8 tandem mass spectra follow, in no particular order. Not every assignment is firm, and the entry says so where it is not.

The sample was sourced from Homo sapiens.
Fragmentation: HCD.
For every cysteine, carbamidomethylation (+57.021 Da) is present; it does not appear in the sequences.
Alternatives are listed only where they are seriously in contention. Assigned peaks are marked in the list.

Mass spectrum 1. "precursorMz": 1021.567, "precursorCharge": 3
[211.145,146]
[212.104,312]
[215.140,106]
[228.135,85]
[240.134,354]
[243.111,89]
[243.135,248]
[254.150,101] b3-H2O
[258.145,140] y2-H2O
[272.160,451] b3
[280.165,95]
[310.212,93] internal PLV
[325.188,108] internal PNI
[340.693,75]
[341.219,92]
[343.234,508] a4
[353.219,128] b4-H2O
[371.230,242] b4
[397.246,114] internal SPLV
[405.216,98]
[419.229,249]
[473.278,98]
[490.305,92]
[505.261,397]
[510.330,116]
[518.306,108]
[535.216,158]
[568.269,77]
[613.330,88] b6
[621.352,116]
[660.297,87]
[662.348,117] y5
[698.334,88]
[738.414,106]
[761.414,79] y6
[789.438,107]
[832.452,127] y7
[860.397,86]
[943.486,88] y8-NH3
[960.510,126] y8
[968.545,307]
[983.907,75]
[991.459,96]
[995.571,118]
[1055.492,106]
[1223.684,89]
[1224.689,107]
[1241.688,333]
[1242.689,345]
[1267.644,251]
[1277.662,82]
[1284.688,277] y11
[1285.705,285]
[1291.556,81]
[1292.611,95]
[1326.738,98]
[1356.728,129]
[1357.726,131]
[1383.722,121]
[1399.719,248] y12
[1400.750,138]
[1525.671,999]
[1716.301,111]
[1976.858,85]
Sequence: AVTVNQSLLSPLVLEVDPNIQAVRTQ[+0.9840]EK
Certainty: 0.85
Runners-up: something unlisted 0.15
Modified residues: deamidation on Q26 | Order not fixed by the main ion series: A1-T3, N5-Q6, S7-V16, P18-I20, R24-K28

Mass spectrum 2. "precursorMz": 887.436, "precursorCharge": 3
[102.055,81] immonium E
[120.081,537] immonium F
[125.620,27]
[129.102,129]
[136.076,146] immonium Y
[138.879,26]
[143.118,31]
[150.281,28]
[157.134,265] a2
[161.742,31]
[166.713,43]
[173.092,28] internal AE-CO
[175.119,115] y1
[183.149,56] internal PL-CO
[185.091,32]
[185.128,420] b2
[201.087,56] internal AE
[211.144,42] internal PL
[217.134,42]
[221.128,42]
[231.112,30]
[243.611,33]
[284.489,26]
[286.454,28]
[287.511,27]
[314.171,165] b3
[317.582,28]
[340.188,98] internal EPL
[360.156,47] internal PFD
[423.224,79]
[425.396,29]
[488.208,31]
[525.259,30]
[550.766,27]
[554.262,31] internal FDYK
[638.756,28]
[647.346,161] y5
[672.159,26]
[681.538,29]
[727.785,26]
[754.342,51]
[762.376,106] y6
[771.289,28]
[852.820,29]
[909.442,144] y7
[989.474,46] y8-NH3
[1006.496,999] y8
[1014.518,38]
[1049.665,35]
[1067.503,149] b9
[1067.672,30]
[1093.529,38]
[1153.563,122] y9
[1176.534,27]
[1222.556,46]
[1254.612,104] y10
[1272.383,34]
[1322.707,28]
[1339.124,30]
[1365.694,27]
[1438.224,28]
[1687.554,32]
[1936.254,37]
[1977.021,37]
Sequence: LAEFDYKAEPLETFPFDQSKER
Certainty: 0.90
Modified residues: none | Order not fixed by the main ion series: L1-A2, F4-E9, P10-E12, Q18-E21

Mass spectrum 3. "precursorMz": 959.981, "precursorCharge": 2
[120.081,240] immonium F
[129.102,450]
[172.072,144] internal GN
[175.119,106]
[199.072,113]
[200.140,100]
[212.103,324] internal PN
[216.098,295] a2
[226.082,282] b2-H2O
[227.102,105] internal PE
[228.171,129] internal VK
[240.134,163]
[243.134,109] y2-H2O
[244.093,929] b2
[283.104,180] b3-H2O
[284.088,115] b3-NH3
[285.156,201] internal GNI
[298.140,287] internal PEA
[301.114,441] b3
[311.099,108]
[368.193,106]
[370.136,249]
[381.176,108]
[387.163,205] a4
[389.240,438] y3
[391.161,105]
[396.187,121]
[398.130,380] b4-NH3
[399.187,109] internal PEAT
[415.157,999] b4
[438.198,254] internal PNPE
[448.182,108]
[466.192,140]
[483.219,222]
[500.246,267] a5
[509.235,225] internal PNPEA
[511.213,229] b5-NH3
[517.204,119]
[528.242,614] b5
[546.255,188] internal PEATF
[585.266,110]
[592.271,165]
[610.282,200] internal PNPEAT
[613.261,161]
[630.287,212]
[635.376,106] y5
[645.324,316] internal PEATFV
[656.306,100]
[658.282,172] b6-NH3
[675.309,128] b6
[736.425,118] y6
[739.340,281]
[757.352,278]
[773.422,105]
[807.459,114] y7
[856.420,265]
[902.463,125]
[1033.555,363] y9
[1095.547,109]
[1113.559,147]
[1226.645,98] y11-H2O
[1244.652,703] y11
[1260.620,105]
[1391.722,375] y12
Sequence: NEGNIFPNPEATFVKEI
Certainty: 0.99
Modified residues: none | Order not fixed by the main ion series: N1-E2, P7-N8, P9-E10, F13-V14, K15-I17

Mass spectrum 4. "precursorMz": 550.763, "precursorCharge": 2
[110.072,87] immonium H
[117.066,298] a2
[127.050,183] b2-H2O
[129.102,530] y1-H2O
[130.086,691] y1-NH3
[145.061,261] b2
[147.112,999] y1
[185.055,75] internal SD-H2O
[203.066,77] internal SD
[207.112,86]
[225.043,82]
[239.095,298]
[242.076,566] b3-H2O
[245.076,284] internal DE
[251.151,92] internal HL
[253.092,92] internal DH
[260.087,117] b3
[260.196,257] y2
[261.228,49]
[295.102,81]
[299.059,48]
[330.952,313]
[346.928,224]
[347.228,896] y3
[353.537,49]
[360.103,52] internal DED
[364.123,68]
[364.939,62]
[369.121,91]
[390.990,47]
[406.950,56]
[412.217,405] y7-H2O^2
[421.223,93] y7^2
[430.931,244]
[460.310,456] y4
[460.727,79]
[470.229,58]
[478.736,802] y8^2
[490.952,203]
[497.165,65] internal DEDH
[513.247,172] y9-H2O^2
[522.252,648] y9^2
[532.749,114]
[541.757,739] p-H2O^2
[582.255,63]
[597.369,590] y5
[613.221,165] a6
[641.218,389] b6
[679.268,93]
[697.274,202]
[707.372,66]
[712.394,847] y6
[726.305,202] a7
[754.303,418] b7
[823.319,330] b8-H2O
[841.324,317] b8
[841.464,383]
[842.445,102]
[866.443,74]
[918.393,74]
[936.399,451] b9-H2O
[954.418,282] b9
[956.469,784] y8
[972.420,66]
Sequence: GSDEDHLSLK
Certainty: 0.99
Modified residues: none | Order not fixed by the main ion series: none

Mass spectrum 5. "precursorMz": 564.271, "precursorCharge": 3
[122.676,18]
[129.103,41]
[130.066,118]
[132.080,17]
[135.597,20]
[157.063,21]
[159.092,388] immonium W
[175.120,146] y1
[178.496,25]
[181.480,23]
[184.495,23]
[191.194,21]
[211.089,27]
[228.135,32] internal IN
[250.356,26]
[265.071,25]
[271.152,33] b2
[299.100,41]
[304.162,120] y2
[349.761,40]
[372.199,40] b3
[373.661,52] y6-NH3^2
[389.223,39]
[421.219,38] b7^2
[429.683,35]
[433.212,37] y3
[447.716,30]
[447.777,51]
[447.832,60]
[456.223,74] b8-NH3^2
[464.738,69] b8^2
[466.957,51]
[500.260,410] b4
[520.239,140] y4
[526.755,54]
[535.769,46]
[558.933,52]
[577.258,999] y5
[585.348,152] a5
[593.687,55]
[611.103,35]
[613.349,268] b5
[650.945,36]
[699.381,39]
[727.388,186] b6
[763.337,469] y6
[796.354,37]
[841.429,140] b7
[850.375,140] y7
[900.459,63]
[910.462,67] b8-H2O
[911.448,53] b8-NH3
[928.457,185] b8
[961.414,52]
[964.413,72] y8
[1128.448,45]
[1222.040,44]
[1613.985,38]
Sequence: RNTQINNSWGSEER
Certainty: 0.99
Modified residues: none | Order not fixed by the main ion series: R1-N2

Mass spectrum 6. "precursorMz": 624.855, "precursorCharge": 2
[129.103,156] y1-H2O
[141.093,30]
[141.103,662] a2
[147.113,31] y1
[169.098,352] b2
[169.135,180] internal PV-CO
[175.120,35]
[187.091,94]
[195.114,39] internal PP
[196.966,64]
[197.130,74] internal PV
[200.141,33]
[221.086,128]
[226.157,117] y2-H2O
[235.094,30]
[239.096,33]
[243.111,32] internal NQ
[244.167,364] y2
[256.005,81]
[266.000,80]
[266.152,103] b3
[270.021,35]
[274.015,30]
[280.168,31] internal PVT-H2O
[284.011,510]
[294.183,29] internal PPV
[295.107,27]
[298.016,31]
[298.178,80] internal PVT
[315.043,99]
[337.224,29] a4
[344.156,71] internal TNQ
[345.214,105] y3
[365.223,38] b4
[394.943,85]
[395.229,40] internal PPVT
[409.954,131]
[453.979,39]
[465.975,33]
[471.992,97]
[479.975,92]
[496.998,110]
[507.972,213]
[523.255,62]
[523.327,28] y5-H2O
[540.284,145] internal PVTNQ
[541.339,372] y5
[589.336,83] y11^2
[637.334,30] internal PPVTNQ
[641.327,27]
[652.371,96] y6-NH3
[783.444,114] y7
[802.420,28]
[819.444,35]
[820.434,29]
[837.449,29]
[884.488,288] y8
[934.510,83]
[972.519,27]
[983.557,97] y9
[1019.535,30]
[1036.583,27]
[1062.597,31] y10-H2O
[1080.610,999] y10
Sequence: APPVTNQPVTPK
Certainty: 0.99
Modified residues: none | Order not fixed by the main ion series: N6-Q7, P8-V9

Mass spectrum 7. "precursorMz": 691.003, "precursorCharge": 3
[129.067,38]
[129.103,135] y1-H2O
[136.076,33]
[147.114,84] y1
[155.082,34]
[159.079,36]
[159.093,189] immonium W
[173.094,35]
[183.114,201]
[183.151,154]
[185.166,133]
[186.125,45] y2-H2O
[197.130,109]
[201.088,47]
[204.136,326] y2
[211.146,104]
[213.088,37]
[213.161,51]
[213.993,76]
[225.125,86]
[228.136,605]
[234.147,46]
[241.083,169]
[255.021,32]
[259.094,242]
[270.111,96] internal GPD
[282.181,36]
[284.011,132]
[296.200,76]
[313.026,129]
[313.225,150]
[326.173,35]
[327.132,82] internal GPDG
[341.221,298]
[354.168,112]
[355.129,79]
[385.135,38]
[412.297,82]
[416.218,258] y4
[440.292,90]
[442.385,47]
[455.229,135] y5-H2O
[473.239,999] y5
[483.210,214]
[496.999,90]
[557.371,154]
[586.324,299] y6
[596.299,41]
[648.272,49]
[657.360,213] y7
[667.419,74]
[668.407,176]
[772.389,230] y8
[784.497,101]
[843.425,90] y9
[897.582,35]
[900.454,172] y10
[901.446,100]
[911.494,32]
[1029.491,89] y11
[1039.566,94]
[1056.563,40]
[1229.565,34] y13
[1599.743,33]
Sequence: [+42.0106]-AVLVCAWAEEGADALGPDGK
Certainty: 0.99
Modified residues: acetylation on the N-terminus | Order not fixed by the main ion series: A1-W7, A8-E9, P17-D18

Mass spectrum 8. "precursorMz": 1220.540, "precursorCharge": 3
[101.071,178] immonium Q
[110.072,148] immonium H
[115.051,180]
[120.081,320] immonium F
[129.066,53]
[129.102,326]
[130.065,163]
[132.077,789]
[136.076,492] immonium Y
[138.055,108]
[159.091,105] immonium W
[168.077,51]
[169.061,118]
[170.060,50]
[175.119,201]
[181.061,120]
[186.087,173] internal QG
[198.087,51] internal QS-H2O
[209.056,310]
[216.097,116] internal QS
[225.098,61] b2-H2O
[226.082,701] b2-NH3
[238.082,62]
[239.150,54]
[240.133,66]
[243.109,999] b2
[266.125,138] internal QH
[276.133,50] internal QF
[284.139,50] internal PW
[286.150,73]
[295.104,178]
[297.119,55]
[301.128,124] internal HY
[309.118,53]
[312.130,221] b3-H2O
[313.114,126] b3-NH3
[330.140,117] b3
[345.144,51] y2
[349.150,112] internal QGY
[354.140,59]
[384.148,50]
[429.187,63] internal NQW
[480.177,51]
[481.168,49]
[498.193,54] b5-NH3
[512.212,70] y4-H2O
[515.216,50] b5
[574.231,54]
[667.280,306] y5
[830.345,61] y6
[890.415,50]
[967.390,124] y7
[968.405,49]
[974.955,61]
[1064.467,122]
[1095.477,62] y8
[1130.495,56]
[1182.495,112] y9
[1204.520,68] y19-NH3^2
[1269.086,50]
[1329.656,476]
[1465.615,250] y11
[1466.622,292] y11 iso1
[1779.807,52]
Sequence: NQSQGYNQWQQGQFWGQKPWSQHYHQGYY at M+1
Certainty: 0.70
Runners-up: NQSQGYNQWQQGQFWGQ[+0.9840]KPWSQHYHQGYY 0.10; something unlisted 0.20
The extra dalton could be deamidation or an isotope peak.